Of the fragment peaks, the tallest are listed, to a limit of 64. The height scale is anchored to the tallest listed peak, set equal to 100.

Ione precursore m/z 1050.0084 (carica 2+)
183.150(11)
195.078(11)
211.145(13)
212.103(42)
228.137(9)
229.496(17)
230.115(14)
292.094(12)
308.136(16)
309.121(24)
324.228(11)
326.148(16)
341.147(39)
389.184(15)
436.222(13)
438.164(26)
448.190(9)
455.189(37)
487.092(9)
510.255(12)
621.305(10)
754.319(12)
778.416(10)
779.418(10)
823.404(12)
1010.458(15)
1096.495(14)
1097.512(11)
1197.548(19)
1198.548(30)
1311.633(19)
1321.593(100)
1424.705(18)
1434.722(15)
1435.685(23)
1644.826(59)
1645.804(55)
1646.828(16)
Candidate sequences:
  NPNEPILPNDQLDEFTDK (fairly confident)
Modified residues: none; Mass error: +8.0 ppm; Share of listed intensity explained: 55%; Bonds covered: 6 of 17; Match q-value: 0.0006; Observed mass: 2098.002 Da; Stretches of unproven order: N1-P2, P5-L7, P8-L12, D13-E14, F15-K18
Fragment assignments: y4 = 510.255, y6 = 754.319, y11 = 1321.593, y14 = 1644.826, b2 = 212.103, b3 = 326.148, b4 = 455.189, b7 = 778.416, b2-NH3 = 195.078, b3-H2O = 308.136, b3-NH3 = 309.121, b4-NH3 = 438.164, internal PI-CO = 183.150, internal PI = 211.145, internal PIL = 324.228, internal PNE = 341.147

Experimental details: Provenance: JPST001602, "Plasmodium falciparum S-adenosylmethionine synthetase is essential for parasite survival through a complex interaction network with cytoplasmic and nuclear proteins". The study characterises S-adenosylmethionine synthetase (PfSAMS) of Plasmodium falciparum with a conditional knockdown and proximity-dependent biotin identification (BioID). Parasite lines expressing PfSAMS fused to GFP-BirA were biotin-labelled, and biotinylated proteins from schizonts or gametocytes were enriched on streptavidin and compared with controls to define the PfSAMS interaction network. The sample: organism: Plasmodium falciparum; strain: NF54; extract: streptavidin pull-down of biotinylated proteins; method: nanoLC-MS/MS Orbitrap Exploris 480 DDA positive mode. Protease used: trypsin. Fragmentation technique: HCD.